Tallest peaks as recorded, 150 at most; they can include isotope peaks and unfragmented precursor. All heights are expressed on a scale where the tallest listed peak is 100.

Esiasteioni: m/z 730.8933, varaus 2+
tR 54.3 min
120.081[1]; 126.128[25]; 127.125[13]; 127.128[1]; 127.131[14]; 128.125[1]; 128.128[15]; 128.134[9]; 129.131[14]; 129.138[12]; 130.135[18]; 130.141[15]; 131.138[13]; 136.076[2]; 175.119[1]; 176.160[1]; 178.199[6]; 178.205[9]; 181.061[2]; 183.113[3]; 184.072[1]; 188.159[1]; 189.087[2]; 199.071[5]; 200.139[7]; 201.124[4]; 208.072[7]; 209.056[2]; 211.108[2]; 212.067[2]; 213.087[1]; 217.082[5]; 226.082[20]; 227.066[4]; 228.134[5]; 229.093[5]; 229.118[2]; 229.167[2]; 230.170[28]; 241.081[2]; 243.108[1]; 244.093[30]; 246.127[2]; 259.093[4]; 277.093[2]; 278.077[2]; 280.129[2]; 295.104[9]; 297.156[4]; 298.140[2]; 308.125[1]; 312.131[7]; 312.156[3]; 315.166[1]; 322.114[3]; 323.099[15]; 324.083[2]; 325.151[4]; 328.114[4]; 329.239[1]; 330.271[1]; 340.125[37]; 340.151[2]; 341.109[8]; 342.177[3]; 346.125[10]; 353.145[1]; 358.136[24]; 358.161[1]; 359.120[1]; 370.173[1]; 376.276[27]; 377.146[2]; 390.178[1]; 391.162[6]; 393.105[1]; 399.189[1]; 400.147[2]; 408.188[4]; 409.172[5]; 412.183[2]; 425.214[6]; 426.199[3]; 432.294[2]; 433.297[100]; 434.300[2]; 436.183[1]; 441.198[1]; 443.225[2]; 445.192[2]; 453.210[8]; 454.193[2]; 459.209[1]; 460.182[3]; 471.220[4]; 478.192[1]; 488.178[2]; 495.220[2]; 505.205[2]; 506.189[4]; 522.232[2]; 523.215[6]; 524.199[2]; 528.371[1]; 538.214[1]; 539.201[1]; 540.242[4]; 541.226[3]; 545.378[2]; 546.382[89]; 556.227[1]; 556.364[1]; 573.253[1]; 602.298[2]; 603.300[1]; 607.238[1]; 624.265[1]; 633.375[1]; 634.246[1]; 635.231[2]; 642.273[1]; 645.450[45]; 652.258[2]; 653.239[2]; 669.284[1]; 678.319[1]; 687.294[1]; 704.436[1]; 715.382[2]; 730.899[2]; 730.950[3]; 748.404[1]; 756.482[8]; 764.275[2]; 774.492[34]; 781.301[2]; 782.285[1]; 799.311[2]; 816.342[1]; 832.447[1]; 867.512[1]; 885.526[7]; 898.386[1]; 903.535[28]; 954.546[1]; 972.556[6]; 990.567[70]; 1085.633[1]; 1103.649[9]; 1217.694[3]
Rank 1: ENNLSEEVLGK[TMT6plex] (prob. 0.99)
Formula: C59[13C]4H106N15[15N]O23
Cleavages seen: 9 of 10
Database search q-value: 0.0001
Protein: Disks large-associated protein 4 (Dlgap4, B1AZP2)
Protein positions: 831-841
Taxon: Mus musculus
Neutral mass: 1459.772 Da
Residues whose order the peaks leave open: E1-N2
Annotated peaks: 126.13: reporter, 127.13: reporter, 127.13: reporter, 127.13: reporter, 128.13: reporter, 128.13: reporter, 128.13: reporter, 129.13: reporter, 129.14: reporter, 130.14: reporter, 130.14: reporter, 131.14: reporter, 183.11: int LS-H2O, 189.09: int SE-CO, 199.07: int SE-H2O, 200.14: int NL-CO, 201.12: int LS, 211.11: int EV-H2O, 217.08: int SE, 226.08: b2-H2O, 227.07: b2-NH3, 228.13: int NL, 229.09: int NN, 229.12: int EV, 230.17: intact tag, 241.08: int EE-H2O, 244.09: b2, 259.09: int EE, 297.16: int NLS-H2O, 315.17: int NLS, 328.11: int SEE-H2O, 340.13: b3-H2O, 340.15: int EEV-H2O, 341.11: b3-NH3, 342.18: int NNL, 346.13: int SEE, 358.14: b3, 358.16: int EEV, 376.28: y1, 433.30: y2, 434.30: y2 isotope, 443.23: a4, 445.19: int SEEV, 453.21: b4-H2O, 454.19: b4-NH3, 459.21: int LSEE, 471.22: b4, 528.37: y3-H2O, 540.24: b5-H2O, 541.23: b5-NH3, 546.38: y3, 645.45: y4, 669.28: b6-H2O, 687.29: b6, 756.48: y5-H2O, 774.49: y5, 799.31: b7-NH3, 816.34: b7, 885.53: y6-H2O, 898.39: b8-NH3, 903.54: y6, 972.56: y7-H2O, 990.57: y7, 1085.63: y8-H2O, 1103.65: y8, 1217.69: y9

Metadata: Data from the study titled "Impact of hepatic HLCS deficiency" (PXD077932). The sample is from Mus musculus. enzyme=trypsin. Recorded with HCD fragmentation (instrument: Orbitrap Fusion Lumos).